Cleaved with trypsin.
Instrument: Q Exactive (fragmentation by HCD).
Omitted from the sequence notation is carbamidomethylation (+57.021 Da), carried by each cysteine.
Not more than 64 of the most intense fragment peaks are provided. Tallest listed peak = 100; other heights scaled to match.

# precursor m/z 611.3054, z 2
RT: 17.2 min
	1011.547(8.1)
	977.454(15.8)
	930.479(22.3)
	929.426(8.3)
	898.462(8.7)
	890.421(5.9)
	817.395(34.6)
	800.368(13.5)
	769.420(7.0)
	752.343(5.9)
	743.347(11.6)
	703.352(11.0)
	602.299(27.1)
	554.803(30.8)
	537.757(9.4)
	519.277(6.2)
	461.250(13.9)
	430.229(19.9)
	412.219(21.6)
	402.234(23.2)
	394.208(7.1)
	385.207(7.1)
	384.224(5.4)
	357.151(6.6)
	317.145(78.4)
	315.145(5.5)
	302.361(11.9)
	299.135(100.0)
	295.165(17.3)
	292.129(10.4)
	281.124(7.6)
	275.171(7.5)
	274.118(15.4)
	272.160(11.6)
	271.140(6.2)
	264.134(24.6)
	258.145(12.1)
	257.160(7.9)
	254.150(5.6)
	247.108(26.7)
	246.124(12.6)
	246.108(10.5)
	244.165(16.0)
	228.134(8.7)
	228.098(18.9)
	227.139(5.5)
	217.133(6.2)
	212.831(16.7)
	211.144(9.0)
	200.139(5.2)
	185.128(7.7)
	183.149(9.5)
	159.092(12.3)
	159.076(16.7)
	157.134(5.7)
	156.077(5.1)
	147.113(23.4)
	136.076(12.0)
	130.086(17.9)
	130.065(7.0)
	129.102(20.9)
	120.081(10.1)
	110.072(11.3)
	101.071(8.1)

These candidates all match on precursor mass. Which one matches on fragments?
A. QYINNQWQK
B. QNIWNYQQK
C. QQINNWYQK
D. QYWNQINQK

It's A: QYINNQWQK. Ion matches (b and y): 7 for A, 2 for B, 2 for C and 4 for D.

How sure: 99%
Peaks accounted for: 817.395 is y(6); 602.299 is p-H2O²⁺; 264.134 is a(2); 147.113 is y(1); 930.479 is y(7); 129.102 is y(1)-H2O; 130.086 is y(1)-NH3; 274.118 is b(2)-H2O; 461.250 is y(3); 800.368 is y(6)-NH3; 159.092 is imm W; 258.145 is y(2)-NH3; 136.076 is imm Y; 743.347 is b(6)-H2O; 703.352 is y(5); 292.129 is b(2); 929.426 is b(7)-H2O; 101.071 is a(1); 257.160 is y(2)-H2O; 275.171 is y(2); 357.151 is int NNQ